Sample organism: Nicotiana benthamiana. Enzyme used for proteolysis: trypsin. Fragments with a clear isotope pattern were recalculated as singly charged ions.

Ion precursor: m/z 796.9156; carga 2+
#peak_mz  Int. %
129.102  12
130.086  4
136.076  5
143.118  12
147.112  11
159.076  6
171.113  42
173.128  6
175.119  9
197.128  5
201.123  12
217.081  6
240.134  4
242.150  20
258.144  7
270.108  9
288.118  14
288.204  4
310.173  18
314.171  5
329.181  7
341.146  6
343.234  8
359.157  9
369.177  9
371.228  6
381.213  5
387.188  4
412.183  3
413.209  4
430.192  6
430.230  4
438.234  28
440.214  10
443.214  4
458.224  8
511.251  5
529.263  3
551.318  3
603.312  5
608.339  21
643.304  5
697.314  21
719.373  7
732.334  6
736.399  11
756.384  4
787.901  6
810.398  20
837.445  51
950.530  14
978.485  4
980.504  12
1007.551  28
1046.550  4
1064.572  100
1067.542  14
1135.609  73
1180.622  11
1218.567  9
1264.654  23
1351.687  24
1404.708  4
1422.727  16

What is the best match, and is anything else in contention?
1. VAASEAGGITQGIGAYK - confident

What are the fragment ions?
147.112 is y1 +K | 310.173 is y2 +Y | 381.213 is y3 +A | 438.234 is y4 +G | 551.318 is y5 +I | 608.339 is y6 +G | 736.399 is y7 +Q | 837.445 is y8 +T | 950.530 is y9 +I | 1007.551 is y10 +G | 1064.572 is y11 +G | 1135.609 is y12 +A | 1264.654 is y13 +E | 1351.687 is y14 +S | 1422.727 is y15 +A | 171.113 is b2 +VA | 242.150 is b3 +A | 329.181 is b4 +S | 458.224 is b5 +E | 529.263 is b6 +A | 643.304 is b8 +GG | 756.384 is b9 +I | 129.102 is y1-H2O | 130.086 is y1-NH3 | 719.373 is y7-NH3 | 1404.708 is y15-H2O | 440.214 is b5-H2O | 511.251 is b6-H2O | 143.118 is a2 | 430.230 is a5 | 159.076 is internal-AS | 217.081 is internal-SE | 270.108 is internal-ASE-H2O | 288.118 is internal-ASE | 359.157 is internal-AASE | 136.076 is Y immonium

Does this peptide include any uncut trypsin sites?
Missed cleavages: none.

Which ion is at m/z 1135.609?
The signal at m/z 1135.609 is annotated y12: the last 12 residues (AGGITQGIGAYK), charge 1+.

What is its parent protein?
Translation initiation factor IF-2, chloroplastic (LOC104238149, A0A1U7XF93, Nicotiana sylvestris), residues 513 to 529 (not unique: other genes encoding it, 1).

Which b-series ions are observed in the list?
b2, b3, b4, b5, b6, b8 and b9.